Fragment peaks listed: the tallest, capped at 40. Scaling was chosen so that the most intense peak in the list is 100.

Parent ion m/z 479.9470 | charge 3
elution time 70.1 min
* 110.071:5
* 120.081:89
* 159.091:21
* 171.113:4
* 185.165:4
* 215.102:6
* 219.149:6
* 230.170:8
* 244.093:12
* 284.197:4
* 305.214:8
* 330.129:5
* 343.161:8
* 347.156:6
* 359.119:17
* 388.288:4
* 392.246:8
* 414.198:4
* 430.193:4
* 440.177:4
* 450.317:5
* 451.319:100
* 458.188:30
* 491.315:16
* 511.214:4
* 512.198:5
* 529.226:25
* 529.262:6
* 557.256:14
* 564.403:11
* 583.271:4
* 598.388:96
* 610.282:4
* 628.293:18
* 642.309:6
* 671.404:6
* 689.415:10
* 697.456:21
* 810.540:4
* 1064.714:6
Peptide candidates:
  VDDQVAIVFK(tmtpro)	firm
Modifications: a TMTpro tag on K10 | Monoisotopic mass: 1436.8200 Da | Mass error: -0.6 ppm | Intensity explained: 74% | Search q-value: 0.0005 | From protein: Serine/threonine-protein phosphatase 2A activator (Ptpa, A0ABK0L0P6) | Position in protein: 174-183 | Taxon: Rattus norvegicus
Fragment annotation:
  451.319 y1
  598.388 y2
  697.456 y3
  810.540 y4
  215.102 b2
  330.129 b3
  458.188 b4
  557.256 b5
  628.293 b6
  440.177 b4-H2O
  610.282 b6-H2O
  430.193 a4
  529.262 a5
  171.113 internal-VA
  244.093 internal-DQ
  284.197 internal-VAI
  343.161 internal-DQV
  359.119 internal-DDQ
  414.198 internal-DQVA
  120.081 imm(F)
  305.214 cleaved tag

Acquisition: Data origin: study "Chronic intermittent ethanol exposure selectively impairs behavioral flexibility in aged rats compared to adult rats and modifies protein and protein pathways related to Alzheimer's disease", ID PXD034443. The biological source of the sample is Rattus norvegicus. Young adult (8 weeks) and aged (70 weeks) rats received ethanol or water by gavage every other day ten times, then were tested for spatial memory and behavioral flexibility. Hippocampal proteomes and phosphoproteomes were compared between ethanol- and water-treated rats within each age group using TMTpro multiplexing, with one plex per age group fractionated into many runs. Sample details: material: hippocampus; time: young adult (8 weeks old at start); tmt mix: ethanol gavage and water gavage rats; fraction: 19. Peptides were produced with trypsin as the protease. The instrument in this experiment was Q Exactive HF.